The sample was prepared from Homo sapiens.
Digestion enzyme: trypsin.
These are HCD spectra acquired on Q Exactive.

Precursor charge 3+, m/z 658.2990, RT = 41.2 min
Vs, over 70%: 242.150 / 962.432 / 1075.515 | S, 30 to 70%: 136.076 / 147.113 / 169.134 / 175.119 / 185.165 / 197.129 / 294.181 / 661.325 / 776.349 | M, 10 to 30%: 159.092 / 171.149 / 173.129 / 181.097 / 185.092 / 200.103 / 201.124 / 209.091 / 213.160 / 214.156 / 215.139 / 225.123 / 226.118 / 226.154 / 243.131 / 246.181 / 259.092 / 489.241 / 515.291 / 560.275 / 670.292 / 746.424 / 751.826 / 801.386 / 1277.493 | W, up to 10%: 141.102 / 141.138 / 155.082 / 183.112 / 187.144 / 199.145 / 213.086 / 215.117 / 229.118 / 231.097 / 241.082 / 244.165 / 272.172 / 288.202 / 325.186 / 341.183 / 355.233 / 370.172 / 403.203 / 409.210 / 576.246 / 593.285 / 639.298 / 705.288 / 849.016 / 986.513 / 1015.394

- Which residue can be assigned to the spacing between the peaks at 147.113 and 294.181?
  The distance between the peaks is 147.068, which fits the residue mass of phenylalanine (F), 147.068.

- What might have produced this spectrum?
  VLEEPKDFSC[+57.0215]ETEDFK
Est. probability: 99%
Also possible: none close

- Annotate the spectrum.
  185.165 a2+
147.113 y1+
294.181 y2+
213.160 b2+
751.826 y12++
1277.493 y10+
409.210 y3+
639.298 y5+
1015.394 y8+
Likely also present: LQIWDTAGQER [z=2] - y1+ 175.119, b2+ 242.150, b3+ 355.233, y4+ 489.241, y5+ 560.275, y6+ 661.325, y7+ 776.349, y8+ 962.432, y9+ 1075.515